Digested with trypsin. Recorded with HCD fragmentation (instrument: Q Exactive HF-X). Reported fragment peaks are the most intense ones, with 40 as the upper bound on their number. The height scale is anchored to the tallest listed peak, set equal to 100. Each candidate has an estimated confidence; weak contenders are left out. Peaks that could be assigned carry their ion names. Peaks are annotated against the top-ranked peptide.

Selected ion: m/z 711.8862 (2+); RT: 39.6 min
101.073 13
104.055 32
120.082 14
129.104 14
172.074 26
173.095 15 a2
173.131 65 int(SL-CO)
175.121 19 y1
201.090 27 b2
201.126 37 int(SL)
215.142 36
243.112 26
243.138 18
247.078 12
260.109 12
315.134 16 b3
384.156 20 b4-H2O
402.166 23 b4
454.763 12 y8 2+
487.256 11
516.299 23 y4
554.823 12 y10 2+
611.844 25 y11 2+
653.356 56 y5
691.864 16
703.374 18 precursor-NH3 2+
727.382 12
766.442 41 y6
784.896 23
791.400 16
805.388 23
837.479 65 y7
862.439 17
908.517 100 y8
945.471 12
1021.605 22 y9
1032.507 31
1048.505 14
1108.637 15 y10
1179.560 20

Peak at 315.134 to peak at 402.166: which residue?
Gap 87.032: serine (S), residue mass 87.032.

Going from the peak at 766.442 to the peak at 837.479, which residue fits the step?
It works out to 71.037, which fits alanine (A) (residue mass 71.037).

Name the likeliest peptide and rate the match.
AENSLAALHNLNR
Confidence: secure, 99%